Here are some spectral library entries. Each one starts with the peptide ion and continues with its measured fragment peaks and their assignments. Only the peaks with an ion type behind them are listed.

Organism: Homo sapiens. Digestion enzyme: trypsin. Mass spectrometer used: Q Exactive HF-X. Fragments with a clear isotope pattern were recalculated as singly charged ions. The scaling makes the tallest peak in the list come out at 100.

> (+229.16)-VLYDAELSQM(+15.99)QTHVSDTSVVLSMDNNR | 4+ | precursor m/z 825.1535
101.071(10) (immonium Q)
102.055(16) (immonium E)
110.071(43) (immonium H)
136.076(16) (immonium Y)
158.093(8) (y1-NH3)
175.119(33) (y1)
230.170(95) (intact tag)
289.162(52) (y2)
329.238(18) (b1)
442.322(16) (b2)
518.232(22) (y4)
605.386(14) (b3)
649.272(20) (y5)
720.414(69) (b4)
736.303(77) (y6)
791.450(45) (b5)
849.386(49) (y7)
920.493(100) (b6)
948.452(24) (y8)
1033.577(45) (b7)
1120.614(18) (b8)
1248.670(9) (b9)
1761.871(9) (b13)
1860.942(9) (b14)
1947.971(11) (b15)
2063.001(20) (b16)
2233.071(37) (b18-H2O)
Chance of being right: 90%
Next best: (+229.16)-VLYDAELSQMQTHVSDTSVVLSM(+15.99)DNNR (5%)

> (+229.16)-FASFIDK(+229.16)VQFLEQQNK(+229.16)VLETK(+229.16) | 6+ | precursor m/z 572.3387
101.071(12) (immonium Q)
102.055(3) (immonium E)
120.081(59) (immonium F)
215.139(3) (int. LE-CO)
228.134(6) (int. VQ)
229.118(4) (int. ID)
230.170(100) (intact tag)
233.165(11) (int. FI-CO)
240.098(8) (int. EQ-H2O)
243.134(7) (int. LE)
257.123(5) (int. QQ)
258.108(4) (int. EQ)
261.160(6) (int. FI)
376.276(33) (y1)
377.239(8) (b1)
429.339(5) (int. K(+229.16)V-CO)
448.276(12) (b2)
457.334(5) (int. K(+229.16)V)
472.310(8) (int. NK(+229.16))
473.292(35) (int. DK(+229.16))
477.324(30) (y2)
507.316(16) (a3)
517.298(16) (b3-H2O)
535.309(42) (b3)
585.393(4) (int. K(+229.16)VQ)
586.377(11) (int. IDK(+229.16))
588.355(7) (y3-H2O)
600.367(4) (int. QNK(+229.16))
606.367(35) (y3)
654.382(10) (a4)
664.367(8) (b4-H2O)
682.377(50) (b4)
700.421(8) (int. DK(+229.16)VQ)
719.451(33) (y4)
728.426(3) (int. QQNK(+229.16))
818.519(8) (y5)
829.481(2) (y10-NH3++)
910.487(10) (b6)
1175.776(8) (y6)
1239.753(6) (a7)
1267.747(69) (b7)
1289.820(16) (y7)
1338.823(5) (a8)
1366.818(25) (b8)
1400.860(9) (y8-NH3)
1417.884(7) (y8)
1466.878(4) (a9)
1494.875(33) (b9)
1528.912(3) (y9-NH3)
1545.937(7) (y9)
1613.952(4) (a10)
1641.943(18) (b10)
1674.981(5) (y10)
1755.029(6) (b11)
1788.066(3) (y11)
1884.069(6) (b12)
Chance of being right: 99%